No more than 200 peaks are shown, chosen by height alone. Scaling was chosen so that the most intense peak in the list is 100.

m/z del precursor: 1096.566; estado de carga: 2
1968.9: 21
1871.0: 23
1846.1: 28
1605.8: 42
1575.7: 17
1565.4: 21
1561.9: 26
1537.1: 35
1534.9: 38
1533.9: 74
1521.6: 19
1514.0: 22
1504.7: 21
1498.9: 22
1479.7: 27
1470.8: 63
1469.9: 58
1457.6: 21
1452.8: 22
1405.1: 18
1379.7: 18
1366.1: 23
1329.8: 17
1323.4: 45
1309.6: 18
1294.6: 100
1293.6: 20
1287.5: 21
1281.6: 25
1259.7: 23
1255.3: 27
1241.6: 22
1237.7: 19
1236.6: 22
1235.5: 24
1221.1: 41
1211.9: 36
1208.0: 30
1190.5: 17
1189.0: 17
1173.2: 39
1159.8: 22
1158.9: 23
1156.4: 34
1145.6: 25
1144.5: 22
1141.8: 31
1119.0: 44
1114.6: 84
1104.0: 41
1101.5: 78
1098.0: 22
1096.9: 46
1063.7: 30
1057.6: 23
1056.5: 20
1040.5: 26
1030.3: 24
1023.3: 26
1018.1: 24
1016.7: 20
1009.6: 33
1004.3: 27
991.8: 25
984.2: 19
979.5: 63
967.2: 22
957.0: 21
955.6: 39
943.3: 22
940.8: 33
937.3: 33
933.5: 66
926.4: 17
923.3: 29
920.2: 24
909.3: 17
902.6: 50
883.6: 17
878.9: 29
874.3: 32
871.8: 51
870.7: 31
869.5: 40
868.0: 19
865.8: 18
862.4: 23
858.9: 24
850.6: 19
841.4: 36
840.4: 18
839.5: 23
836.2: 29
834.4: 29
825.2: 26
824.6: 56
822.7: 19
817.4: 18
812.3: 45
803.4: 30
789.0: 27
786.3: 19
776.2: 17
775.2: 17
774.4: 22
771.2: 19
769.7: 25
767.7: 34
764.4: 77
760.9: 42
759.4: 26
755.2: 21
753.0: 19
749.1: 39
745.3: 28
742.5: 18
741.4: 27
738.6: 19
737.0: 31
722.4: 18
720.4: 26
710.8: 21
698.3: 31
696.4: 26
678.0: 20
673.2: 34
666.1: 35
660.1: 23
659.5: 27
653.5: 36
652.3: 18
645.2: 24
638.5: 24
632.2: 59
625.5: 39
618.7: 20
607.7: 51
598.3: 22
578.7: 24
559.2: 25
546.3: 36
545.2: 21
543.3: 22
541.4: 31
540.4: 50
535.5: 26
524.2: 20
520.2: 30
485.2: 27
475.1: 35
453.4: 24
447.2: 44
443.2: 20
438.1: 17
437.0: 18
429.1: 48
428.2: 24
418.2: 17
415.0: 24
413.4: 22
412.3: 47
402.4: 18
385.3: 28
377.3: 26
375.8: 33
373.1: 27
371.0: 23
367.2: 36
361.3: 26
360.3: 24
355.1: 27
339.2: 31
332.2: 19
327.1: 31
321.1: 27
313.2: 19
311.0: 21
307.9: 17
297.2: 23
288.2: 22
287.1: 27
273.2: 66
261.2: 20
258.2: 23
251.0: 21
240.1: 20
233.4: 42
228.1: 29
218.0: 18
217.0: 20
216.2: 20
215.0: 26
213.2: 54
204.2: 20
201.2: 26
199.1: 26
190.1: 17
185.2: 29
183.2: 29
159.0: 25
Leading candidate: VLGGFNAPISGFVNVLNGNM(+15.99)R (90%)
Modified residues: oxidation on M20
Chemical formula: C97H154N28O28S
Calculated monoisotopic mass: 2191.1208 Da
Intensity explained: 9%
Cleavages seen: 7 of 20
Source protein: Large ribosomal subunit protein uL10 (rplJ, B8I5N0)
Residues: 140-160
Taxon: Ruminiclostridium cellulolyticum
Stretches of unproven order: V1-L2, F5-A7, P8-I9, S10-V13, N14-V15, L16-N19, M20-R21
Fragment assignments:
a2 185.2
b2 213.2
b4 327.1
y3-18 418.2
b7 659.5
y6 720.4
y14(2+) 767.7
b9 869.5
y8 933.5
b13-18 1241.6
b13 1259.7
y12 1323.4
y14 1533.9
y14+i 1534.9
b19 1871.0

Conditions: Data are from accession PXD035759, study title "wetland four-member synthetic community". The sample: organism: Ruminiclostridium cellulolyticum + Desulfovibrio vulgaris + Methanospirillum hungatei + Methanosaeta concilii; strain: H10 + Hildenborough + JF-1 + GP6; material: cells (quad-culture cell pellet); medium: modified VM medium with 10 g/L cellulose. Enzyme used for proteolysis: trypsin. Mass spectrometer LTQ Orbitrap Elite, fragmentation HCD. Fragments were measured at unit resolution, so match them within 0.5 m/z.